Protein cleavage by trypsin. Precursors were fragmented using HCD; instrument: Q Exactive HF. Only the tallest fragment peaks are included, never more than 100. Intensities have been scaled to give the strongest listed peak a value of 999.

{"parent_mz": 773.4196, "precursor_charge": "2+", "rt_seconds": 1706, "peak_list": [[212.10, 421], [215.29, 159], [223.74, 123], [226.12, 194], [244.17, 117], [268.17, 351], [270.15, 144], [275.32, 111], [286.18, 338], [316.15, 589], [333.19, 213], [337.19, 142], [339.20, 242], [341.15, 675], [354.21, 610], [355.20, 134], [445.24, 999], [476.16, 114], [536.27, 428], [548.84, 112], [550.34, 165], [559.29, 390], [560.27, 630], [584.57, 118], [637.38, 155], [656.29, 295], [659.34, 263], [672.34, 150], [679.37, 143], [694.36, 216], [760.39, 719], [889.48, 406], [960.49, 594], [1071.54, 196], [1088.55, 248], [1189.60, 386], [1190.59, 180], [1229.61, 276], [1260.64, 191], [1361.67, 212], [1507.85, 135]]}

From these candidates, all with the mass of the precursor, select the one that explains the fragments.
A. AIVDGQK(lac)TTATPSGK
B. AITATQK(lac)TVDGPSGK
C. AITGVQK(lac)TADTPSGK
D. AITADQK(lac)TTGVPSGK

B - AITATQK(lac)TVDGPSGK.

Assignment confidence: fairly high, 90%
What each peak is:
- b3-H2O, 268.17
- b3, 286.18
- internal-TVD, 316.15
- b4-H2O, 339.20
- y5, 445.24
- y10-NH3++, 536.27
- y6, 560.27
- y7, 659.34
- y13-H2O++, 672.34
- y8, 760.39
- y9, 960.49
- y10-NH3, 1071.54
- y10, 1088.55
- y11, 1189.60
- y12, 1260.64
- y13, 1361.67